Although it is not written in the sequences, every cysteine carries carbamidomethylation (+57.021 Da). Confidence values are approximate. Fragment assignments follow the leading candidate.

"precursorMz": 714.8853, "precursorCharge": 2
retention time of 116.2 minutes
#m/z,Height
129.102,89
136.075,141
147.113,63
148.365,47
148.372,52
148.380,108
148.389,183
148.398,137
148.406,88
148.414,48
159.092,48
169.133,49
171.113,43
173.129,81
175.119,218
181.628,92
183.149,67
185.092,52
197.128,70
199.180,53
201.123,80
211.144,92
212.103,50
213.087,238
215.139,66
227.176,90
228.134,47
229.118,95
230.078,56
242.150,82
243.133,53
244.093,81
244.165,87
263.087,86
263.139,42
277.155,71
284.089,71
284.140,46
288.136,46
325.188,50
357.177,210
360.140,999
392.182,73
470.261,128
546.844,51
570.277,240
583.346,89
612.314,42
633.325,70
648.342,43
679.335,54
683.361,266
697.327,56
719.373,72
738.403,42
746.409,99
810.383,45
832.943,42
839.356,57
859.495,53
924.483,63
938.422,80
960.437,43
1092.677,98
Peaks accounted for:
136.075: Imm-Y
201.123: a2
229.118: b2
263.087: y2
357.177: b3
360.140: y3
470.261: b4
570.277: y5
583.346: b5
683.361: y6
746.409: b6
859.495: b7
Top candidate: LDQLIYIPLPDE
ID confidence: 99%
Matched intensity: 40% | Peptide ends: one end was not made by the enzyme | Order not shown by the fragments: L1-D2, P8-L9, D11-E12

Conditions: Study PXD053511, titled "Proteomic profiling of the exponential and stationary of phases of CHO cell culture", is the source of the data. The analysed material came from Cricetulus griseus. The sample: strain: CHO-K1GS (non-antibody producing); material: cell pellet; medium: CD FortiCHO with 4 mM L-glutamine; treatment: cycloheximide before harvest; dose: 100 µg/ml for 5 min; time: 96 h (exponential phase). Cleaved with trypsin. MS2 spectra: HCD, acquired on Orbitrap Eclipse.